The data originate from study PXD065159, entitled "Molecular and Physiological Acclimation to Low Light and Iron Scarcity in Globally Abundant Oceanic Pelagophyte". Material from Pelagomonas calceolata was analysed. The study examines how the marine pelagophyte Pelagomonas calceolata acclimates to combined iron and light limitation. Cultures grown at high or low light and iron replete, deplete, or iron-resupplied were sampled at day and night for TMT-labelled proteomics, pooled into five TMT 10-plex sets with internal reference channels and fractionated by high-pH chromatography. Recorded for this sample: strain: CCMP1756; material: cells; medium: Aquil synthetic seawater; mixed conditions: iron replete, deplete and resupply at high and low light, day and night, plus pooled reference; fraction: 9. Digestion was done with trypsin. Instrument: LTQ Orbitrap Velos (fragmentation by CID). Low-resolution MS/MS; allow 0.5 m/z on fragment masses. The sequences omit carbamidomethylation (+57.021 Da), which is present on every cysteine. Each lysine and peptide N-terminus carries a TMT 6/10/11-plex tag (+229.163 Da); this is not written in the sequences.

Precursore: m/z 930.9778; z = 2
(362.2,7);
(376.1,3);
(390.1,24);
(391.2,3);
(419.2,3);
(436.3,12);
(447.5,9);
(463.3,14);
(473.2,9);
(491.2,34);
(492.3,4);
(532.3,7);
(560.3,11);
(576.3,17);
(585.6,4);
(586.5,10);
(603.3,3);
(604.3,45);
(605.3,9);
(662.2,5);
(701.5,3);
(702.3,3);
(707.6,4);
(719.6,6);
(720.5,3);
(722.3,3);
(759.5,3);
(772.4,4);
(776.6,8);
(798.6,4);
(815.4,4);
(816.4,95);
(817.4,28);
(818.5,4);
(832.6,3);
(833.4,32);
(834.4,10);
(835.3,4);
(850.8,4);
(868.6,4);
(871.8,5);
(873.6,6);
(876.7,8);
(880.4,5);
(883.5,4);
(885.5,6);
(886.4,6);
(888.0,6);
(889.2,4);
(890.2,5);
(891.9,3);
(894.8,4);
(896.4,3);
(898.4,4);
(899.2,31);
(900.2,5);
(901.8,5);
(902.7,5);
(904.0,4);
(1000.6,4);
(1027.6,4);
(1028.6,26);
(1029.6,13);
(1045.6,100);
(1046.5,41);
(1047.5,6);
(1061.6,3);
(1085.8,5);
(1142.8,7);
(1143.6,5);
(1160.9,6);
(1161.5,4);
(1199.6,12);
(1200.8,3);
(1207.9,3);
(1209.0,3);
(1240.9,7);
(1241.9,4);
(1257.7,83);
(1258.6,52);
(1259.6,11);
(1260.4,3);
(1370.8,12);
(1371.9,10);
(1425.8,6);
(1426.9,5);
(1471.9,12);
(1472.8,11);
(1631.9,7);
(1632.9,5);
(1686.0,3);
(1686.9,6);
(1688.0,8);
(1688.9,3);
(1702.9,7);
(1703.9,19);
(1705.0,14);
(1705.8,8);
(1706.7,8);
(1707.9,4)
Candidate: CTLPDLVGGGPEFNR, secure
Mods: only the fixed ones; Mass error: +0.4 ppm; Bonds covered: 9 of 14; Protein match: anthranilate phosphoribosyltransferase (PCAL00307_LOCUS19287, A0A7S4ECN4); Position in protein: 303-317; Organism: Pelagomonas calceolata; Order not shown by the fragments: P4-D5, L6-V7, P11-E12, F13-N14
Interpreted peaks: a1 362.2 | b1 390.1 | b1+i 391.2 | y3-NH3 419.2 | y3 436.3 | a2 463.3 | b2-H2O 473.2 | b2 491.2 | b2+i 492.3 | a3 576.3 | b3-H2O 586.5 | b3 604.3 | b3+i 605.3 | y5 662.2 | y6-NH3 702.3 | y8-H2O 815.4 | b5 816.4 | b5+i 817.4 | y8 833.4 | y8+i 834.4 | y10-H2O 1027.6 | b7 1028.6 | b7+i 1029.6 | y10 1045.6 | y10+i 1046.5 | b8 1085.8 | b10 1199.6 | b10+i 1200.8 | y12 1257.7 | y12+i 1258.6 | y13 1370.8 | y13+i 1371.9 | b12 1425.8 | b12+i 1426.9 | y14 1471.9 | y14+i 1472.8 | b14 1686.9